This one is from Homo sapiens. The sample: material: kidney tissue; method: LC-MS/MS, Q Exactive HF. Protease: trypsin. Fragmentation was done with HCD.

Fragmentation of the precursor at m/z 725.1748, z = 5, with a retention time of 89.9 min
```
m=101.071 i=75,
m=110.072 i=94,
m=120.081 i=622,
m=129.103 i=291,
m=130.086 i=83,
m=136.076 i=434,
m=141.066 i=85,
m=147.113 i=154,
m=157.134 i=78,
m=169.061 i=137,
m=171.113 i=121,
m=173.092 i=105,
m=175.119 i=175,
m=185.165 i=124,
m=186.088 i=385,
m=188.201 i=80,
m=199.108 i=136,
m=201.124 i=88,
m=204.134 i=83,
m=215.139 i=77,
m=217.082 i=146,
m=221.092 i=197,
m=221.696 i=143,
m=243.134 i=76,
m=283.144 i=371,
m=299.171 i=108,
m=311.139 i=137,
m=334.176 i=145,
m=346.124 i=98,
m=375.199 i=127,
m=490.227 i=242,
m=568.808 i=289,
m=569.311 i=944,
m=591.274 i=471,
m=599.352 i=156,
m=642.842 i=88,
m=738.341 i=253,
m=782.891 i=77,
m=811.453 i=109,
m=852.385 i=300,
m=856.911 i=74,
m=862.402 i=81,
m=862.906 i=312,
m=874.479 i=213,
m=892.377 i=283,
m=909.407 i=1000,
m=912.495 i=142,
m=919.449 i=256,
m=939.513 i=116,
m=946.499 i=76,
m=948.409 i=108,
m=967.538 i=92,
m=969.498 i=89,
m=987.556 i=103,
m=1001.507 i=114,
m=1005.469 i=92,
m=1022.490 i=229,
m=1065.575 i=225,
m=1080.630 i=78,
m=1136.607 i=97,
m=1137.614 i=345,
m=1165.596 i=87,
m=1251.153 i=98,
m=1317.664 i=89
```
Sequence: ANLEAFTVDKDITLTNDKPATAIGVIGNFTDAER with an M+1 precursor
Chance of being right: 90%
Mods: none
Elemental formula: C158H254N42O55
Explained intensity: 37%
Protein: Kinesin-1 heavy chain (KIF5B, P33176)
Observed mass: 3620.838 Da (M+1 peak)
Residues whose order the peaks leave open: A1-N2, E4-I12, T13-A22, I23-V25, A32-E33
Fragment annotation: 120.081 F immonium, 169.061 b2-NH3, 175.119 y1, 186.088 b2, 299.171 b3, 375.199 y3, 490.227 y4, 591.274 y5, 738.341 y6, 852.385 y7, 892.377 y8-NH3, 909.407 y8, 1005.469 y9-NH3, 1022.490 y9, 1165.596 b22^2, 1317.664 b12